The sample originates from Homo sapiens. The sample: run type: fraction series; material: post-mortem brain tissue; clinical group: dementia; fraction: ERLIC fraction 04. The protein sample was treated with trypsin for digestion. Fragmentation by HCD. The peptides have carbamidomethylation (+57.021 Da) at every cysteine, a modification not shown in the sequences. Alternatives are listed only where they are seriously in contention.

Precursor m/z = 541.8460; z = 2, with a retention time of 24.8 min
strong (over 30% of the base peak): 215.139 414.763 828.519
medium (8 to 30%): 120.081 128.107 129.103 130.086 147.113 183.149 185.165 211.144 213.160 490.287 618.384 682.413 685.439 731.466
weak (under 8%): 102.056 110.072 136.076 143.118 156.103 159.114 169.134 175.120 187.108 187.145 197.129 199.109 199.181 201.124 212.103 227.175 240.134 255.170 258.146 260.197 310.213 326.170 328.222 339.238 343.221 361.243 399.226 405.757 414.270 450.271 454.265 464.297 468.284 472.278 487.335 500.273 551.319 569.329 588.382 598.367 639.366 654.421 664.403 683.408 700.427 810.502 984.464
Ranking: {"[+42.0106]-LVPLKETIK": "99%"}
Mods: acetylation on the N-terminus; Calculated monoisotopic mass: 1081.6747 Da; Intensity explained: 50%; Cleavages seen: 8 of 8; Organism: Homo sapiens; Neutral mass: 1081.677 Da; Order taken from the database: none
Peak assignments:
- y1, 147.113
- y2, 260.197
- y3, 361.243
- y4, 490.287
- y5, 618.384
- y6, 731.466
- y7, 828.519
- y7^2, 414.763
- y8^2, 464.297
- b1, 156.103
- b2, 255.170
- y1-H2O, 129.103
- y1-NH3, 130.086
- y4-H2O, 472.278
- y7-H2O, 810.502
- y7-H2O^2, 405.757
- a1, 128.107
- a2, 227.175
- internal VPL, 310.213
- internal PLK, 339.238
- internal PLKE, 468.284
- internal PLKET, 569.329
- internal PLKETI, 682.413
- Imm-E, 102.056